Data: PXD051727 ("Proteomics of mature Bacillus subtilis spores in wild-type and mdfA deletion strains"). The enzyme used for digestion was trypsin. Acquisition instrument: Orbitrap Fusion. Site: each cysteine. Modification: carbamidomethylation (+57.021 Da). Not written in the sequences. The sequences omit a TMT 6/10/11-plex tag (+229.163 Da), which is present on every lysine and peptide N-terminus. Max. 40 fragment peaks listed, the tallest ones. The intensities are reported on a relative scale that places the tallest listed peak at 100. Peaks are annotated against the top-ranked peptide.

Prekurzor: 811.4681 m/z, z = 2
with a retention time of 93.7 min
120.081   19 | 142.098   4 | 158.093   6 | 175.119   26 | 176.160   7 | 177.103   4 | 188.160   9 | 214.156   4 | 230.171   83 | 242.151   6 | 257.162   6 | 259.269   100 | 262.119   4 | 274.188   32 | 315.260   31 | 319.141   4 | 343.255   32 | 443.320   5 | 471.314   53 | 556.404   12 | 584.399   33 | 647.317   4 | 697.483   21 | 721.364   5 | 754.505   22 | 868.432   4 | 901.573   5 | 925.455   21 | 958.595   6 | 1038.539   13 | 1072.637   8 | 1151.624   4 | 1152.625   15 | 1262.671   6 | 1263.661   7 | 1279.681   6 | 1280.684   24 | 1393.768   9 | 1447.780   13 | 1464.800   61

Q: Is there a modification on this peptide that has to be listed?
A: Modifications to report: none.

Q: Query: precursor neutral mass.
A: M = (m/z − 1.00728) × 2 = 1620.922 Da.

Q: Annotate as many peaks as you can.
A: 175.12 y1 | 274.19 y2 | 721.36 y6 | 868.43 y7 | 925.46 y8 | 1038.54 y9 | 1151.62 y10 | 1279.68 y11 | 343.26 b1 | 471.31 b2 | 584.40 b3 | 697.48 b4 | 754.51 b5 | 901.57 b6 | 958.60 b7 | 1072.64 b8 | 158.09 y1-NH3 | 257.16 y2-NH3 | 647.32 y5-NH3 | 315.26 a1 | 443.32 a2 | 556.40 a3 | 214.16 internal QL-CO | 242.15 internal QL | 262.12 internal NF | 319.14 internal FGN | 120.08 immonium F | 230.17 intact tag

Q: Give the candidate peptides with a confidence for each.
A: IQLIGFGNFEVR (confidence 99%)

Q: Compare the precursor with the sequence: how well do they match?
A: Against the calculated m/z of 811.4668, the error is +1.6 ppm.

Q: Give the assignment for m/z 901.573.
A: m/z: 901.573 | Ion: b6 | Description: the first 6 residues (IQLIGF), charge 1+

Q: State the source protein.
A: DNA-binding protein HU 1 (hbs, P08821), residues 42 to 53.

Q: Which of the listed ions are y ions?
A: y1, y2, y6, y7, y8, y9, y10 and y11.